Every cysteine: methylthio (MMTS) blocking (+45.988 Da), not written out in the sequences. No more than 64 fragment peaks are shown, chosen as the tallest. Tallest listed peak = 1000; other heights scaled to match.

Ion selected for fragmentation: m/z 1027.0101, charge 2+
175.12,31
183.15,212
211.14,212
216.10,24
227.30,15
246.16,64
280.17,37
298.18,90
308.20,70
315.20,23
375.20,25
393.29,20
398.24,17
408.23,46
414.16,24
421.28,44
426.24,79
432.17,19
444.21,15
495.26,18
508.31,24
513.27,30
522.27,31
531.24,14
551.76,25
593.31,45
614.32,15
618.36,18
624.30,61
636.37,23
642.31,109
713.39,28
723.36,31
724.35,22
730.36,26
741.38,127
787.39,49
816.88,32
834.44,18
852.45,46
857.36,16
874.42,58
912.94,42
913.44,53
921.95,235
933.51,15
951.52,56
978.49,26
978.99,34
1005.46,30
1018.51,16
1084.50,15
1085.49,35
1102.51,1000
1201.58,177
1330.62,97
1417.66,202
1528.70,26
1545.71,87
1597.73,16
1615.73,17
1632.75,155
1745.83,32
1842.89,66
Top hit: PLPLSQSEVPMSGHAFEAR - 0.99
Chemical formula: C90H141N25O28S
Intensity explained: 89%
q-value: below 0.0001
Termini: one end was not made by the enzyme
Peak annotations:
y1	175.12
y2	246.16
y3	375.20
y4	522.27
y5	593.31
y6	730.36
y7	787.39
y8	874.42
y9	1005.46
y10	1102.51
y10^2+	551.76
y11	1201.58
y12	1330.62
y13	1417.66
y14	1545.71
y15	1632.75
y15^2+	816.88
y16	1745.83
y17	1842.89
y17^2+	921.95
y18^2+	978.49
b2	211.14
b3	308.20
b4	421.28
b5	508.31
b6	636.37
b8	852.45
b9	951.52
y10-18	1084.50
y10-17	1085.49
y14-17	1528.70
y15-17	1615.73
y17-18^2+	912.94
y17-17^2+	913.44
b6-18	618.36
b8-18	834.44
b9-18	933.51
a2	183.15
a4	393.29
prec-17^2+	1018.51
SQ internal	216.10
PLS-18 internal	280.17
PLS internal	298.18
PLSQ internal	426.24
SQSE internal	432.17
QSEV internal	444.21
PLSQS internal	513.27
PLSQSE internal	642.31
y18^2+ M+1	978.99

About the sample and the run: Taxonomy: Arabidopsis thaliana. Conditions of this sample: strain: Col-0; material: seedlings, 7-day-old; extract: streptavidin pull-down of biotinylated proteins, on-bead trypsin digest. Proteins were digested with trypsin. Fragment spectra were generated by HCD and measured on Orbitrap Exploris 480.